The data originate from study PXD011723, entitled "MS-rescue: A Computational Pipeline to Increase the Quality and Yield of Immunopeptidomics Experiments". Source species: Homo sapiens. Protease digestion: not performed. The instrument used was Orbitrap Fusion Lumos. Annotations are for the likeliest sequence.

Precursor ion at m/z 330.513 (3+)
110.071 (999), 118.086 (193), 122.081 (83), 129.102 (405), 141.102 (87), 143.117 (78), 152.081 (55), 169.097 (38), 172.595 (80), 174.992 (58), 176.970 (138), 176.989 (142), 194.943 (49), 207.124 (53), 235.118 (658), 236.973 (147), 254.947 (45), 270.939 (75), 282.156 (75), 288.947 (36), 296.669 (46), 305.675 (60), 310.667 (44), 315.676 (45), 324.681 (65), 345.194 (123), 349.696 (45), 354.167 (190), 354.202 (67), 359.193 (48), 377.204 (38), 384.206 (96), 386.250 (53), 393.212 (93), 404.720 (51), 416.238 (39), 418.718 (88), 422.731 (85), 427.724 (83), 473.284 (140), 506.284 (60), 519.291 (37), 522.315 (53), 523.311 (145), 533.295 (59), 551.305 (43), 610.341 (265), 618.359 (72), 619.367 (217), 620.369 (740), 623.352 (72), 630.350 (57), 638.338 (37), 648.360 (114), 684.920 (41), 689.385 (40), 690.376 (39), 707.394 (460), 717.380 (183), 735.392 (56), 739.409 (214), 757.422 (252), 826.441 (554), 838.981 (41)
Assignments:
m/z 118.086: y1
m/z 618.359: y6
m/z 235.118: b2
m/z 349.696: b6(2+)
m/z 393.212: b7(2+)
m/z 354.167: b3-H2O
m/z 623.352: b5-H2O
m/z 384.206: b7-H2O(2+)
m/z 427.724: b8-H2O(2+)
m/z 207.124: a2
m/z 648.360: PHLRGS internal
m/z 110.071: imm. H
Match: HPHLRGSSV [secure, 98%]
Elemental formula: C42H68N16O12; Monoisotopic mass: 988.5203 Da; Share of listed intensity explained: 30%; Backbone bonds with an ion: 5 of 8; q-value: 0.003; Protein's organism: Homo sapiens; Order not shown by the fragments: H1-P2, L4-G6